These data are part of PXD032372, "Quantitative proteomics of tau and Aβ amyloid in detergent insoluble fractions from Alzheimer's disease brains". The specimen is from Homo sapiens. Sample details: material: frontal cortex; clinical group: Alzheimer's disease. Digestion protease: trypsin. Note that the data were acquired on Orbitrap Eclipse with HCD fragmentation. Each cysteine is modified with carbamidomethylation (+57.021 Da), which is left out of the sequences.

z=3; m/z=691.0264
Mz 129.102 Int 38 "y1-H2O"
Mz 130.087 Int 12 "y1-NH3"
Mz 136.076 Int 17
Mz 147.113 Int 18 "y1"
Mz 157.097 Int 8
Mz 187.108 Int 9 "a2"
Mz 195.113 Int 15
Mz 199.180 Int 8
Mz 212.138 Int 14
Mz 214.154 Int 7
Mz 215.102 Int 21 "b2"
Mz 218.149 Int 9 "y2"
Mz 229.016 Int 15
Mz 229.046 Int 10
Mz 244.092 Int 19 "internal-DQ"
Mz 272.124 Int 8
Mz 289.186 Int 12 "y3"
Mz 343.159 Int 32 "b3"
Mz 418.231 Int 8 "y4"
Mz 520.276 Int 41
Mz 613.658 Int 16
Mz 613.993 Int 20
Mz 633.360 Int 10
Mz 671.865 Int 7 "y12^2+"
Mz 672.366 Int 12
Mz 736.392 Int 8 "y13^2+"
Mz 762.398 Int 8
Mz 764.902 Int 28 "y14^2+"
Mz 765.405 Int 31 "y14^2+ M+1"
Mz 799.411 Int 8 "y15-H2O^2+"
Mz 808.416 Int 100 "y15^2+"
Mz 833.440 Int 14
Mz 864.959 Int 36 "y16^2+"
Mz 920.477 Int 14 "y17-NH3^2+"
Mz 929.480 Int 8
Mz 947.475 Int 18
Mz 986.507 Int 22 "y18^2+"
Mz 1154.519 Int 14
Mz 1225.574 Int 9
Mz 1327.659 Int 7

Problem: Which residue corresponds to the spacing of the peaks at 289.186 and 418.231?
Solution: Observed 129.045, residue mass 129.043, matched to glutamate (E).

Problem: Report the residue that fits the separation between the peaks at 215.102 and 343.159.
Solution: The difference is 128.057, which corresponds to glutamine (Q), residue mass 128.059.

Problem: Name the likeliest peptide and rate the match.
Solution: {"VDQLSGEQEVLRGELEAAK": "almost certain"}
Probably co-isolated: GVDYNAEIPFEK, 2+, precursor 691.34. Ions: b2 157.097, b3 272.124, y4 520.276, y5 633.360, y6 762.398, y7 833.440, y10 1225.574